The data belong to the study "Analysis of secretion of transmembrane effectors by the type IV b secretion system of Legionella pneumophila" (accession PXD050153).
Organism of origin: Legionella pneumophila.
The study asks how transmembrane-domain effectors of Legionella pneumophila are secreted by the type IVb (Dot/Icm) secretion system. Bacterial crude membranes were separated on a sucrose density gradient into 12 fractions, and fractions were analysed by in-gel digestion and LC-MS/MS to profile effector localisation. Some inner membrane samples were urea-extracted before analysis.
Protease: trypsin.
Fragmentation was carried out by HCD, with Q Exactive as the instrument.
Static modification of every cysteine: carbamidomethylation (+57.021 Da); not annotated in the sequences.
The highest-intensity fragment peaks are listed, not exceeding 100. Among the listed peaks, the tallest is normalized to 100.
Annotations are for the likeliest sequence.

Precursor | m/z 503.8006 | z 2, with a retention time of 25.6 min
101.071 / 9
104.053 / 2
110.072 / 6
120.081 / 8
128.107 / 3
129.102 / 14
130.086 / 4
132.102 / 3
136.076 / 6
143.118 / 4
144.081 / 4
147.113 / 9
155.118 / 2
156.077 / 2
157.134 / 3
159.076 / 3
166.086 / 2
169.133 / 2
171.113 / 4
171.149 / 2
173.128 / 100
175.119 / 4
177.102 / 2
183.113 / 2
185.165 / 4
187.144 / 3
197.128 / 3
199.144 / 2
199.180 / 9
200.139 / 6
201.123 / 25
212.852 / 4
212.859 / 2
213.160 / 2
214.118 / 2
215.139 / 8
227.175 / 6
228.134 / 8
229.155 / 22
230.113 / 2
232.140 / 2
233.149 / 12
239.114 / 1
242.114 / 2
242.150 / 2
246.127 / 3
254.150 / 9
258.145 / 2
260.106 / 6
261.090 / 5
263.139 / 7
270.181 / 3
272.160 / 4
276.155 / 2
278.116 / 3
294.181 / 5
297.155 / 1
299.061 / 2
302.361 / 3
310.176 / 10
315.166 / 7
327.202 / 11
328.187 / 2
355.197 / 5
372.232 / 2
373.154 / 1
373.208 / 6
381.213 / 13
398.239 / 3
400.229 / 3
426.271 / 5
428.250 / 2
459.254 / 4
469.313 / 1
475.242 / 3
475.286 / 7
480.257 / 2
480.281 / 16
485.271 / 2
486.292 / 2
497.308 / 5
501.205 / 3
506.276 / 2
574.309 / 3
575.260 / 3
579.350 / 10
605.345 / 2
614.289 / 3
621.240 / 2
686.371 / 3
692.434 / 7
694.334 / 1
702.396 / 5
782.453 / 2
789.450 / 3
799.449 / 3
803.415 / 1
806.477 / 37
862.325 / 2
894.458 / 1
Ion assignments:
- 147.113: y1
- 310.176: y2
- 381.213: y3
- 480.281: y4
- 579.350: y5
- 692.434: y6
- 806.477: y7
- 201.123: b2
- 315.166: b3
- 428.250: b4
- 129.102: y1-H2O
- 130.086: y1-NH3
- 789.450: y7-NH3
- 183.113: b2-H2O
- 297.155: b3-H2O
- 173.128: a2
- 143.118: int. VA-CO
- 171.113: int. VA
- 171.149: int. VV-CO
- 185.165: int. LV-CO
- 199.144: int. VV
- 200.139: int. NL-CO
- 213.160: int. LV
- 214.118: int. VN
- 228.134: int. NL
- 270.181: int. VVA
- 327.202: int. VNL
- 426.271: int. VNLV
- 136.076: imm(Y)
Leading candidate: TVNLVVAYK (prob. 99%)
Chemical formula: C47H79N11O13; Calculated monoisotopic mass: 1005.5859 Da; Precursor mass error: +0.8 ppm; Share of listed intensity explained: 55%; Cleavages seen: 7 of 8; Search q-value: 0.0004; Precursor neutral mass: 1005.587 Da; Stretches of unproven order: T1-V2